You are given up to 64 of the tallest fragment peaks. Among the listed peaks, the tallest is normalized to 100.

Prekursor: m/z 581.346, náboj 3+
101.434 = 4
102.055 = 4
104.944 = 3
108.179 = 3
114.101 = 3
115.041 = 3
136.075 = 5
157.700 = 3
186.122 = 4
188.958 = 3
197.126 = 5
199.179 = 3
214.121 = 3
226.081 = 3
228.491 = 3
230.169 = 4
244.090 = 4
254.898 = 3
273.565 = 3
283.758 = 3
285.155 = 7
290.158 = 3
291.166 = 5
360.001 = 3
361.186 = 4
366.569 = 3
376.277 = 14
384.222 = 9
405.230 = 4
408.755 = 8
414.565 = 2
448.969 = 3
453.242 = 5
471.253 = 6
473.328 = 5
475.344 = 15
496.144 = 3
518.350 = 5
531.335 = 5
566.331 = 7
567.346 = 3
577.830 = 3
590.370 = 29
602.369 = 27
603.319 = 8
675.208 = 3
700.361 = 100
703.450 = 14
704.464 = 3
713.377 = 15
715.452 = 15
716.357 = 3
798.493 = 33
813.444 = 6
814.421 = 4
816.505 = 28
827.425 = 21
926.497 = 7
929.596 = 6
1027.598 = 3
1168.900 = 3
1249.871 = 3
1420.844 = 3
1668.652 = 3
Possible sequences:
  [+229.1629]-LSTAITLLPLEEGR (prob. 99%)
Chemical formula: C75[13C]4H137N18[15N]O24
Protein: Pleckstrin homology-like domain family B member 1 (Phldb1, Q6PDH0)
Location: 50-63
Identified fragments:
700.361 y6
798.493 b6-H2O
816.505 b6
602.369 b4
715.452 b5
603.319 y5
813.444 y7
929.596 b7
531.335 b3
361.186 y3
102.055 imm E
230.169 cleaved tag
1027.598 y9

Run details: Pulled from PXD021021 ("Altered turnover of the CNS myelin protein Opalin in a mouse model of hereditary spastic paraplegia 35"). This sample is of Mus musculus origin. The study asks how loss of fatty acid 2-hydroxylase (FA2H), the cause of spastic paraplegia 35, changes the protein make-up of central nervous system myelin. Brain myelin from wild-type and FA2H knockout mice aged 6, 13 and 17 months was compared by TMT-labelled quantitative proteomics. The digesting enzyme was trypsin. Acquisition instrument: LTQ Orbitrap Velos. Peaks come from MaxQuant's processed lists, in which most multiply charged fragments are given as 1+.